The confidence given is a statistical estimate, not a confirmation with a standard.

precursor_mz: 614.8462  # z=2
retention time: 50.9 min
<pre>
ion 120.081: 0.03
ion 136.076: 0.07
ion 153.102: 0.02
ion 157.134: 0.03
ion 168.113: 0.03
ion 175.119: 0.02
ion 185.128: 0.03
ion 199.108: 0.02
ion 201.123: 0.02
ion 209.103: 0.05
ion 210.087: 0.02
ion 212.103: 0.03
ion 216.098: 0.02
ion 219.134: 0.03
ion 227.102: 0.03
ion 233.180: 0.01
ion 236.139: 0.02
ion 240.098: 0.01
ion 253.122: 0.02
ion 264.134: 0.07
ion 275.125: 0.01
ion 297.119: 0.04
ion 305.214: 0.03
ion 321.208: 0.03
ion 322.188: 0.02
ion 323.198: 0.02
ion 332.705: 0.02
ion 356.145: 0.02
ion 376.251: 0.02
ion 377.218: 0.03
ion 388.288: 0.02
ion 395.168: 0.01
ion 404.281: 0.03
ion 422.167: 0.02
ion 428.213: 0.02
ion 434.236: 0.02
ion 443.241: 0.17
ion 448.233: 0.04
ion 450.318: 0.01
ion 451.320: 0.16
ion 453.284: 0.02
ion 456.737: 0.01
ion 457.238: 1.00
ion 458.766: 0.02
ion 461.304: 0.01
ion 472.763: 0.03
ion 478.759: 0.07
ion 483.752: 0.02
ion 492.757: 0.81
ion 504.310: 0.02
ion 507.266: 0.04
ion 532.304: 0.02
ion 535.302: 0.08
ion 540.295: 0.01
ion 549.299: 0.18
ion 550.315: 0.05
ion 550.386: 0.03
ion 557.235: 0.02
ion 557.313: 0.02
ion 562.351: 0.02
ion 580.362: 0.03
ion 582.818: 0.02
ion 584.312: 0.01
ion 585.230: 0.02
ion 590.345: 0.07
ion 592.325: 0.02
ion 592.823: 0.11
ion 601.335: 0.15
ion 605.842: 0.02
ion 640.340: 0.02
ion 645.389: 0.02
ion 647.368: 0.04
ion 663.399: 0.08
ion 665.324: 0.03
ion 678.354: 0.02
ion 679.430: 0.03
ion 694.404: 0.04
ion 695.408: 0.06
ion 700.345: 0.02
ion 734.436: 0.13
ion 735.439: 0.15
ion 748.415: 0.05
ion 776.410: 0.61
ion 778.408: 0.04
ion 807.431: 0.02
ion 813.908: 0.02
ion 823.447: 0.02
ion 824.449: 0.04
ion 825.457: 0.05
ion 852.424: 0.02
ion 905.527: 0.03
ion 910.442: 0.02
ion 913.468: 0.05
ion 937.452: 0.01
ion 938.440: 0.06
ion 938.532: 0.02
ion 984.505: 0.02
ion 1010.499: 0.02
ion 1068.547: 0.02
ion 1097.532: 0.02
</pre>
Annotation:
b6++ 457.24
b7++ 492.76
b5 776.41
b8++ 549.30
b3 590.35
a5 748.42
HA internal 209.10
b6 913.47
b6-H2O++ 448.23
b4 647.37
b1 404.28
AI-CO internal 157.13
AI internal 185.13
tag ion 305.21
b7-H2O++ 483.75
a3 562.35
HAI internal 322.19
precursor-H2O++ 605.84
b7 984.51
y4 453.28
b2 461.30
b8-H2O++ 540.30
GEHA internal 395.17
Sequence: [TMTpro]-VGEGEHAIL
Match confidence: 99%
Lower-ranked matches: none found
Molecular formula: C48[13C]7H90N12[15N]2O17
Monoisotopic mass: 1227.6784 Da
Error: -0.4 ppm
Backbone bonds with an ion: 8 of 8
Protein match: Serine hydrolase BPHL (Bphl, Q8R164)
Residues: 56-64
Protein's organism: Mus musculus
Neutral mass: 1227.678 Da

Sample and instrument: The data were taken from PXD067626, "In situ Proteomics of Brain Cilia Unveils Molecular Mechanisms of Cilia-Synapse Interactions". The sample under study is from Mus musculus. Experimental condition: extract: streptavidin-enriched biotinylated proteins; fraction: fraction 2. Digestion enzyme: trypsin. Fragmentation used: HCD.